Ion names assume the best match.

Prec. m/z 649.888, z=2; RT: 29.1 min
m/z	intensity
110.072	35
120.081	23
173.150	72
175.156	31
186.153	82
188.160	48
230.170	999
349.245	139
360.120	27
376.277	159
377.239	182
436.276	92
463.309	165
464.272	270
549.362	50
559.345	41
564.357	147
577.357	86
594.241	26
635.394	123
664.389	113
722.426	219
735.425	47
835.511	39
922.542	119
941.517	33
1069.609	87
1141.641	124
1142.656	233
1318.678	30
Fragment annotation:
y1	376.277
y2	463.309
y3	564.357
y4	635.394
y5	722.426
y6	835.511
y7	922.542
b1	377.239
b2	464.272
b3	577.357
b4	664.389
b5	735.425
b3-H2O	559.345
a1	349.245
a2	436.276
a3	549.362
imm. F	120.081
whole tag	230.170
Best candidate: (tmt)-FSISATSK(tmt)
Confidence: firm
Elemental formula: C53[13C]8H101N11[15N]2O17
Monoisotopic mass: 1297.7647 Da
Matched intensity: 78%
Bonds covered: 7 of 7
Precursor neutral mass: 1297.761 Da
Order not shown by the fragments: none

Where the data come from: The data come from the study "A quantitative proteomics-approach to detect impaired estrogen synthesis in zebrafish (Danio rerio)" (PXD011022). The origin of the sample is Danio rerio. Sample conditions: material: testis; time: 21 days exposure. Proteolysis was carried out with trypsin. Instrument used: Q Exactive.